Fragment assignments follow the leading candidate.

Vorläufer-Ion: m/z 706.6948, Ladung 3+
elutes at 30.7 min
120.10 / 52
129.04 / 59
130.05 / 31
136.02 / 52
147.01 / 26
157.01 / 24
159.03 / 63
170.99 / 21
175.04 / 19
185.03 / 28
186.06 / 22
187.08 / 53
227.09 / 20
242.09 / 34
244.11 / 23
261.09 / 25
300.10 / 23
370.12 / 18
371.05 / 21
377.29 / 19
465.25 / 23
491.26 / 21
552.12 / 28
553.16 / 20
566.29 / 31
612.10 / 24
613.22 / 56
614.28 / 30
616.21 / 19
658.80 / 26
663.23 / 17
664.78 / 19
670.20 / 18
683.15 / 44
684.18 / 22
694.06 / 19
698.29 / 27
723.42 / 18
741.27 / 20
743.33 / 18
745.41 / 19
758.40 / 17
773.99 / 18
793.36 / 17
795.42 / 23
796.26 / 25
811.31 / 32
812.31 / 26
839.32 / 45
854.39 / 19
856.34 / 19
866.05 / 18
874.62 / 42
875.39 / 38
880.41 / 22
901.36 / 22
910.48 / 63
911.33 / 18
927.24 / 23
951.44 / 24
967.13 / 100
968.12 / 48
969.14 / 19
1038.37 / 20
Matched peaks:
120.10	immonium F
129.04	y1-H2O
147.01	y1
242.09	b2
261.09	y3
370.12	b3
465.25	y5
491.26	b11++
552.12	y6
683.15	y7
684.18	y7 M+1
793.36	b9-H2O
796.26	y8
811.31	b9
856.34	b19++
874.62	y20++
910.48	y9
911.33	y9 M+1
1038.37	b12
Ranking:
* QLQQGAAGGLGGLGNLMSGFGGK [99%]
Precursor mass error: -2.9 ppm; Taxon: Drosophila melanogaster

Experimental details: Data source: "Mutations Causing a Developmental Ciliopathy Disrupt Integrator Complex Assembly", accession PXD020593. Species in the dataset: Drosophila melanogaster and Homo sapiens. enzyme=trypsin. These spectra were measured on Orbitrap Fusion. Fragment m/z values are accurate only to about 0.5.